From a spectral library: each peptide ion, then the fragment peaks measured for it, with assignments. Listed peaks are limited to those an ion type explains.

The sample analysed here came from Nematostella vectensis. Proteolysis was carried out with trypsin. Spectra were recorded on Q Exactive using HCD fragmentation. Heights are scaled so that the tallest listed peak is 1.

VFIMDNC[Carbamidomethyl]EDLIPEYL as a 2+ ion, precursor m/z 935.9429
#1 (227.103 1.000) = internal PE
#2 (521.263 0.792) = y4
#3 (295.167 0.433) = y2
#4 (390.167 0.403) = internal PEY
#5 (136.076 0.344) = imm Y
#6 (199.108 0.311) = internal PE-CO
#7 (1124.448 0.115) = b9
#8 (1237.530 0.071) = b10
#9 (247.145 0.058) = b2
#10 (132.102 0.054) = y1
#11 (503.253 0.053) = y4-H2O
#12 (360.229 0.049) = b3
#13 (519.152 0.042) = internal DNC[Carbamidomethyl]E
#14 (265.119 0.020) = internal EY-CO
#15 (703.319 0.020) = b6-NH3
#16 (1106.439 0.017) = b9-H2O
#17 (293.113 0.016) = internal EY
#18 (424.210 0.015) = y3
#19 (720.343 0.015) = b6
Probability correct: 99%

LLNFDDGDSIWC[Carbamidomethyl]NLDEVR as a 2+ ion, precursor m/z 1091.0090
#1 (905.419 1.000) = y7
#2 (341.220 0.816) = b3
#3 (1291.617 0.725) = y10
#4 (199.181 0.724) = a2
#5 (227.176 0.650) = b2
#6 (1693.720 0.607) = y14
#7 (1463.665 0.586) = y12
#8 (175.120 0.544) = y1
#9 (518.259 0.509) = y4
#10 (745.387 0.501) = y6
#11 (1578.691 0.501) = y13
#12 (234.124 0.494) = internal NF-CO
#13 (403.233 0.481) = y3
#14 (274.188 0.468) = y2
#15 (262.120 0.404) = internal NF
#16 (1204.585 0.398) = y9
#17 (631.345 0.287) = y5
#18 (1840.795 0.262) = y15
#19 (377.147 0.203) = internal NFD
#20 (1406.643 0.201) = y11
#21 (460.294 0.195) = a4
#22 (228.135 0.193) = internal LN
#23 (492.173 0.163) = internal NFDD
#24 (603.314 0.138) = b5
#25 (959.410 0.125) = b9-H2O
#26 (977.424 0.125) = b9
#27 (488.288 0.120) = b4
#28 (1954.836 0.115) = y16
#29 (890.394 0.112) = b8
#30 (1073.485 0.106) = b10-NH3
#31 (1074.472 0.104) = y8-NH3
#32 (490.231 0.094) = internal LNFD
#33 (718.345 0.094) = b6
#34 (888.385 0.090) = y7-NH3
#35 (375.202 0.079) = internal LNF
Probability correct: 99%

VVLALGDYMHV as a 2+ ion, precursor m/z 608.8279
#1 (86.097 1.000) = imm L/I
#2 (171.150 0.690) = a2
#3 (199.145 0.570) = b2
#4 (255.146 0.385) = y2
#5 (721.299 0.269) = y6
#6 (1018.505 0.244) = y9
#7 (312.229 0.220) = b3
#8 (834.382 0.217) = y7
#9 (905.420 0.208) = y8
#10 (136.076 0.197) = imm Y
#11 (157.134 0.193) = internal LA-CO
#12 (185.129 0.175) = internal LA
#13 (110.072 0.164) = imm H
#14 (284.197 0.102) = internal VLA
#15 (383.267 0.091) = b4
#16 (549.248 0.081) = y4
#17 (213.160 0.076) = internal VL
#18 (386.187 0.068) = y3
Probability correct: 99%